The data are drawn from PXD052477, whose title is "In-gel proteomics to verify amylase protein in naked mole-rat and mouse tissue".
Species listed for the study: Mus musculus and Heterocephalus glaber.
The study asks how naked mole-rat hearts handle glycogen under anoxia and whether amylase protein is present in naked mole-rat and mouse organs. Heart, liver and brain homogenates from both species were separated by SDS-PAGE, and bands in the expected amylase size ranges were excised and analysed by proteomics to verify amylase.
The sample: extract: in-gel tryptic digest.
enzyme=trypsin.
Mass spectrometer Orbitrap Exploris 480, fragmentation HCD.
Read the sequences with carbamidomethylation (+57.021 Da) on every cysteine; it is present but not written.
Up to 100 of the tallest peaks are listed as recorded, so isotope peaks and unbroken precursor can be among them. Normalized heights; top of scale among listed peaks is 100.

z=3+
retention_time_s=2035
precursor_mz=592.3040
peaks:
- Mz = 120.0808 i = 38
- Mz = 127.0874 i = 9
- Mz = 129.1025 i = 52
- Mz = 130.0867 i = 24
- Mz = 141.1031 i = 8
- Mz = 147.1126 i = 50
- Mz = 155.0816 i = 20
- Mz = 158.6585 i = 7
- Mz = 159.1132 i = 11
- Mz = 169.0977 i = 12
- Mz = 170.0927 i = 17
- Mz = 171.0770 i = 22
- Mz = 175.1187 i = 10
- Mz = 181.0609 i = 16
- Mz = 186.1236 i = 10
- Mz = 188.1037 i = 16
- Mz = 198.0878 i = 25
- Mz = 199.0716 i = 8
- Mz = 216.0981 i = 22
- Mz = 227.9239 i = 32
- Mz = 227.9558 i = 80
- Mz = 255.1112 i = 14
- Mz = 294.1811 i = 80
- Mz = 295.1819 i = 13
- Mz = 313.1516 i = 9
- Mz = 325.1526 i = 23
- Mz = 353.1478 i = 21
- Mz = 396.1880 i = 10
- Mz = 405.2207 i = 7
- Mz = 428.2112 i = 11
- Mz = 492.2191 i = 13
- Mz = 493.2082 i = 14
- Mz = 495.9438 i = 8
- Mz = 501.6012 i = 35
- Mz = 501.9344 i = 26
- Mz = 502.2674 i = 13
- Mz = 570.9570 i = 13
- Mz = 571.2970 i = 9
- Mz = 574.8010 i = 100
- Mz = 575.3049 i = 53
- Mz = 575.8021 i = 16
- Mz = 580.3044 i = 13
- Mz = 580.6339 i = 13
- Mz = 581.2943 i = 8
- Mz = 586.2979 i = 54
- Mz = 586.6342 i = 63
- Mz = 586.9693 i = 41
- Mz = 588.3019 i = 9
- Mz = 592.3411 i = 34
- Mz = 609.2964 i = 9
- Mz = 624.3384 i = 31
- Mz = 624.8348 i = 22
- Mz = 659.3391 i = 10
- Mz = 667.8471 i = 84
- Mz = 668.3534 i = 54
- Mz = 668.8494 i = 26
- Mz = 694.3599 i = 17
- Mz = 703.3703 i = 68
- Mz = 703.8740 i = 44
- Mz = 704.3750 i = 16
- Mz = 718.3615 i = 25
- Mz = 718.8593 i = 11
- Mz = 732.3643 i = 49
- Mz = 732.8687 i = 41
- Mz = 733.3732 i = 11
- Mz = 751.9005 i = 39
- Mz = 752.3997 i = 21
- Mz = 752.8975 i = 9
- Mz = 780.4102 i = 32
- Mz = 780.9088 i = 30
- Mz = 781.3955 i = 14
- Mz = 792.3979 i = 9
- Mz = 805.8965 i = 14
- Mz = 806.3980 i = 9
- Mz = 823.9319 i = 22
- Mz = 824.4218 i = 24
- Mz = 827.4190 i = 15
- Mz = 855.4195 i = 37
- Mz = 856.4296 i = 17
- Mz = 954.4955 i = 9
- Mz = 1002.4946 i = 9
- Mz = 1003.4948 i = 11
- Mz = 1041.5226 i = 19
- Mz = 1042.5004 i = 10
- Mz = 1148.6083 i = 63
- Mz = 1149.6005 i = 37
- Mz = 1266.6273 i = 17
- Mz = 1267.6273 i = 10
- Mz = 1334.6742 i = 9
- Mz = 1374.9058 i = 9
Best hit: QSGPASVPLRTEEEFK (0.99)
Molecular formula: C77H123N21O27
Precursor mass error: +0.2 ppm
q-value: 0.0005
Stretches of unproven order: P8-E14
Explained peaks:
574.8010,y9++
667.8471,y11++
294.1811,y2+
703.3703,y12++
1148.6083,y9+
586.6342,prec-H2O+++ M+1
668.3534,y11++ M+1
586.2979,prec-H2O+++
575.3049,y9++ M+1
129.1025,y1-H2O+
147.1126,y1+
732.3643,b14-H2O++
703.8740,y12++ M+1
732.8687,b14-H2O++ M+1
586.9693,prec-H2O+++ M+2
751.9005,y13++
120.0808,Imm-F
501.6012,y13+++
780.4102,y14++
624.3384,y10++
780.9088,y14++ M+1
501.9344,y13+++ M+1
668.8494,y11++ M+2
198.0878,b2-H2O+
130.0867,y1-NH3+
216.0981,b2+
624.8348,y10++ M+1
823.9319,y15++
353.1478,b4-NH3+
752.3997,y13++ M+1
155.0816,GP internal
694.3599,y12-H2O++
575.8021,y9++ M+2
188.1037,a2+
704.3750,y12++ M+2
805.8965,b15-H2O++
255.1112,b3-H2O+
295.1819,y2+ M+1
502.2674,y13+++ M+2
169.0977,PA internal
733.3732,b14-H2O++ M+2
659.3391,y11-NH3++
609.2964,b7-H2O+
752.8975,y13++ M+2
806.3980,b15-H2O++ M+1
127.0874,GP-CO internal
313.1516,SGPA internal
1334.6742,y11+
199.0716,b2-NH3+
141.1031,PA-CO internal
405.2207,y3-H2O+